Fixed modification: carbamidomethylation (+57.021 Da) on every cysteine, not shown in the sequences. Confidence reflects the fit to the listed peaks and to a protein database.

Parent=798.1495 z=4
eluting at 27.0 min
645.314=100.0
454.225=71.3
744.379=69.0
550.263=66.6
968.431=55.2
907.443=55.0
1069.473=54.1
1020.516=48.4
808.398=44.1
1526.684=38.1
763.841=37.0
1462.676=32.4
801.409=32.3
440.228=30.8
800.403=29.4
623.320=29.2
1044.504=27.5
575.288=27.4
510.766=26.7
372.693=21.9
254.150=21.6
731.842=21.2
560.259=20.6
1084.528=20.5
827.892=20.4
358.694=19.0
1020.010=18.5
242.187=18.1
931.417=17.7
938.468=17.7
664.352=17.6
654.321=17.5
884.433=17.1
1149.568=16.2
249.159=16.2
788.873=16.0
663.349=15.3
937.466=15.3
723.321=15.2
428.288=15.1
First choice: ALADHHVYLEGTLLKPNM(+15.99)VTCGQSCTKK with an M+2 precursor (confidence 0.90)
Elemental formula: C136H223N39O43S3
Bond coverage: 13 of 27
Precursor neutral mass: 3188.569 Da (M+2 peak)
Fragment assignments: {"int. LK": 242.187, "b7^2+": 372.693, "b8^2+": 454.225, "b9^2+": 510.766, "b10^2+": 575.288, "y5": 623.320, "b6": 645.314, "b12^2+": 654.321, "y13-CH4SO^2+": 731.842, "b7": 744.379, "y13^2+": 763.841, "y7": 808.398, "y14^2+": 827.892, "y15^2+": 884.433, "b8": 907.443, "y8": 968.431, "y18^2+": 1020.010, "y18^2+ isotope": 1020.516, "y9": 1069.473, "y19^2+": 1084.528, "b10": 1149.568, "y13-CH4SO": 1462.676, "y13": 1526.684}

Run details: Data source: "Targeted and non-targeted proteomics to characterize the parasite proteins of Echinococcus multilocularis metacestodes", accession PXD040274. Origin (species): Echinococcus multilocularis. Sample details: material: metacestode vesicle tissue; method: nanoLC C18, Q Exactive, data-dependent label-free. The protein sample was treated with trypsin for digestion. The technique used to fragment the peptides was HCD.